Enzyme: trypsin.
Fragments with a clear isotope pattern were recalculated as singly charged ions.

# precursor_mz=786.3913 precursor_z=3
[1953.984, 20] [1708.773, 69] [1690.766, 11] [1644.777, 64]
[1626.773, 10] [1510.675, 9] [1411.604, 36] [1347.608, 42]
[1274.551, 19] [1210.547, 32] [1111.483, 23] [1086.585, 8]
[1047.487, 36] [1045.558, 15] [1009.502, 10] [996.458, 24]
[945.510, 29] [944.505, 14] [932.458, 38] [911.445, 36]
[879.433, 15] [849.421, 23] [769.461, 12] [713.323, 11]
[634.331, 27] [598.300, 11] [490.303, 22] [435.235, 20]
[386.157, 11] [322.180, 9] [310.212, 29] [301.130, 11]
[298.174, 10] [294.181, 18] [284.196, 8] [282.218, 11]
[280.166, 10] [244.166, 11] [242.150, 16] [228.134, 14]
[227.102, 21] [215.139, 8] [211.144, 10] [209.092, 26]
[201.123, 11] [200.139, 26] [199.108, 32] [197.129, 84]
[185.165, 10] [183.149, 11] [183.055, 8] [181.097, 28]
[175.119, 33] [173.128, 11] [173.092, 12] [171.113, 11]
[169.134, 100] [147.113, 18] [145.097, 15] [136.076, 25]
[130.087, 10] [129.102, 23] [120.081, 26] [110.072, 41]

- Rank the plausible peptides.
  EPIPVLPTVHYN[Deamidated]M[Oxidation]GGTPTNFR (prob. 0.99)

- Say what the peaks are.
  110.072  immonium H
120.081  immonium F
136.076  immonium Y
175.119  y(1)
199.108  a(2)
209.092  b(2)-H2O
227.102  b(2)
280.166  int PTV-H2O
298.174  int PTV
310.212  int IPV
435.235  int PTVH
598.300  int PTVHY
634.331  y(5)
713.323  int PTVHYN[Deamidated]
849.421  y(8)
932.458  y(9)-CH4SO
996.458  y(9)
1009.502  y(18)(2+)
1047.487  y(10)-CH4SO
1111.483  y(10)
1210.547  y(11)-CH4SO
1274.551  y(11)
1347.608  y(12)-CH4SO
1411.604  y(12)
1510.675  y(13)
1644.777  y(15)-CH4SO
1690.766  y(15)-H2O
1708.773  y(15)
1953.984  y(18)-CH4SO